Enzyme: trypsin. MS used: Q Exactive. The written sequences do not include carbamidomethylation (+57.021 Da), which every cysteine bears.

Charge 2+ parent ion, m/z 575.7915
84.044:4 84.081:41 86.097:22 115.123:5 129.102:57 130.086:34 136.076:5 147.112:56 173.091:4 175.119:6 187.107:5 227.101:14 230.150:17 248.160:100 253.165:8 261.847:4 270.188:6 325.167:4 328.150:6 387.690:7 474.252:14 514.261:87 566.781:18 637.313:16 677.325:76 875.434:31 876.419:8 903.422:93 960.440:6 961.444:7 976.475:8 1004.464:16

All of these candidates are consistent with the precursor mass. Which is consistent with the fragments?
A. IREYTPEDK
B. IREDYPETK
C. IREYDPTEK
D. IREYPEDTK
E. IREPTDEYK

The answer is B. Ion matches (b and y): 3 for A, 10 for B, 7 for C, 5 for D and 4 for E.

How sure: firm
Labelled peaks: imm. E-H2O at 84.044; imm. K-NH3 at 84.081; imm. L/I at 86.097; y1-H2O at 129.102; y1-NH3 at 130.086; imm. Y at 136.076; y1 at 147.112; int(PE) at 227.101; y2-H2O at 230.150; y2 at 248.160; b2-NH3 at 253.165; b2 at 270.188; int(PET) at 328.150; b6++ at 387.690; y4 at 474.252; b4 at 514.261; parent-H2O++ at 566.781; y5 at 637.313; b5 at 677.325; b7 at 903.422; a8 at 976.475; b8 at 1004.464